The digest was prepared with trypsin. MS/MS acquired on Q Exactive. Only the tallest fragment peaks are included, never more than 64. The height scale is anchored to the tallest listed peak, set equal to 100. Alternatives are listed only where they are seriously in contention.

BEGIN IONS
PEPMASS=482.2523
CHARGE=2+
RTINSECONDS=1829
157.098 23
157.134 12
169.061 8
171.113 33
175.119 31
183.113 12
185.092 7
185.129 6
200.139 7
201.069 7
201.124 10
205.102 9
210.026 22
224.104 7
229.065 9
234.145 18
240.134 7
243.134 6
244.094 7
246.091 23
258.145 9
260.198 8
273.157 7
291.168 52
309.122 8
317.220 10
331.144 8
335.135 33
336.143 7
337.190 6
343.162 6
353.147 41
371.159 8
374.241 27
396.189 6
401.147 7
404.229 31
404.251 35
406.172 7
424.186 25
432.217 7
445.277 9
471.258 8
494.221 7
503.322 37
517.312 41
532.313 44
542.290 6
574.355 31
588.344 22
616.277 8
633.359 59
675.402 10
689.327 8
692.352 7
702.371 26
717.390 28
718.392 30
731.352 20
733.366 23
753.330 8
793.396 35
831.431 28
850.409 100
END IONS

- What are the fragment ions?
  260.20: y_2; 317.22: y_3; 374.24: y_4; 445.28: y_5; 532.31: y_6; 633.36: y_7; 793.40: y_8; 850.41: y_9; 171.11: b_2; 331.14: b_3; 258.15: y_6-NH3++

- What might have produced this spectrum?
  LGC(cam)TSAGGLK
Estimated confidence: confident, 99%

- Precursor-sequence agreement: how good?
  Theory gives m/z 482.2500; the error is then +4.7 ppm.